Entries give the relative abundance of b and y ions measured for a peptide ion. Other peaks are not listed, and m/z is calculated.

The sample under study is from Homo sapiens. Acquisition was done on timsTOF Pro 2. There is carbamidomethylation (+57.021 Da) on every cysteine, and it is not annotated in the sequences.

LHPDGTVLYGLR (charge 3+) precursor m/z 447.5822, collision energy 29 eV
mz 251.150 abund 55.1 = b2
mz 345.224 abund 88.8 = y3
mz 508.288 abund 76.6 = y4
mz 621.299 abund 54.2 = b6
mz 621.372 abund 59.8 = y5
mz 720.367 abund 55.1 = b7
mz 833.452 abund 100.0 = b8

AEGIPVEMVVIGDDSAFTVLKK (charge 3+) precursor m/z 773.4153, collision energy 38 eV
mz 201.087 abund 67.0 = b2
mz 258.108 abund 100.0 = b3
mz 371.193 abund 72.0 = b4
mz 388.292 abund 86.0 = y3
mz 562.303 abund 87.0 = y10++
mz 735.476 abund 47.0 = y6
mz 746.424 abund 60.0 = y14++
mz 806.513 abund 55.0 = y7
mz 827.397 abund 93.0 = b8
mz 876.466 abund 85.0 = y16++
mz 926.000 abund 79.0 = y17++
mz 926.465 abund 83.0 = b9
mz 974.527 abund 81.0 = y18++
mz 1008.572 abund 69.0 = y9
mz 1059.579 abund 85.0 = y20++
mz 1123.599 abund 47.0 = y10
mz 1180.621 abund 82.0 = y11
mz 1293.705 abund 11.0 = y12
mz 1392.773 abund 19.0 = y13
mz 1491.842 abund 10.0 = y14

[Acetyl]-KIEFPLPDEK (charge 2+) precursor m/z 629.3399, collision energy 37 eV
mz 488.235 abund 29.0 = y4
mz 601.319 abund 44.4 = y5
mz 657.361 abund 52.7 = b5
mz 770.445 abund 100.0 = b6
mz 867.497 abund 37.9 = b7
mz 1087.567 abund 40.2 = y9